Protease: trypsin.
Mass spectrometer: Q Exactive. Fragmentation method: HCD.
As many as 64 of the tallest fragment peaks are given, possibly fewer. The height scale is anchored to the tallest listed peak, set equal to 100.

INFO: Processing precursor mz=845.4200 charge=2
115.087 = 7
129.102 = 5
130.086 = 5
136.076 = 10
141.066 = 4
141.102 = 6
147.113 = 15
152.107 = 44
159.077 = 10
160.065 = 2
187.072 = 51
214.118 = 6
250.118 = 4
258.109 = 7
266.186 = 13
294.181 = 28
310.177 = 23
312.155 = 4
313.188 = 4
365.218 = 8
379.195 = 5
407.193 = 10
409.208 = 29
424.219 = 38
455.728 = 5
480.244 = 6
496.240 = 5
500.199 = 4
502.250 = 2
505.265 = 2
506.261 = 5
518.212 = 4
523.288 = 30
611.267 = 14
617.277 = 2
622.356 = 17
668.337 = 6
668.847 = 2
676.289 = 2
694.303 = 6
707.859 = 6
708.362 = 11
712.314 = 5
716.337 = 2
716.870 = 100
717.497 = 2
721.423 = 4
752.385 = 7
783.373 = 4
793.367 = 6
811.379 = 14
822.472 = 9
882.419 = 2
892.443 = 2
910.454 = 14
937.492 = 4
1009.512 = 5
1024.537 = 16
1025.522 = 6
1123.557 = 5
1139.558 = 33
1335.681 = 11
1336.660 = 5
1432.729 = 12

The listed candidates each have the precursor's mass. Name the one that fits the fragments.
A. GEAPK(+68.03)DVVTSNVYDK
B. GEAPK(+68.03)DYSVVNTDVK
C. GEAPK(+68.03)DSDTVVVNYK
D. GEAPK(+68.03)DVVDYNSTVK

The answer is C. How many b and y ions match? 10 for A, 10 for B, 17 for C and 10 for D.

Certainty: 99%
Matched peaks:
- y1, 147.113
- y2, 310.177
- y3, 424.219
- y4, 523.288
- y5, 622.356
- y6, 721.423
- y7, 822.472
- y8, 937.492
- y9, 1024.537
- y10, 1139.558
- y11, 1335.681
- y11 2+, 668.337
- y12, 1432.729
- y12 2+, 716.870
- y13 2+, 752.385
- b2, 187.072
- b3, 258.109
- y1-H2O, 129.102
- y1-NH3, 130.086
- y3-NH3, 407.193
- y4-NH3, 506.261
- y12-H2O 2+, 707.859
- y12-NH3 2+, 708.362
- a2, 159.077
- int(VN), 214.118
- int(PK(+68.03)-CO), 266.186
- int(PK(+68.03)), 294.181
- int(K(+68.03)D), 312.155
- int(VVN), 313.188
- int(APK(+68.03)), 365.218
- int(PK(+68.03)D), 409.208
- int(APK(+68.03)D), 480.244
- int(PK(+68.03)DS), 496.240
- int(PK(+68.03)DSD), 611.267
- int(PK(+68.03)DSDT), 712.314
- imm Y, 136.076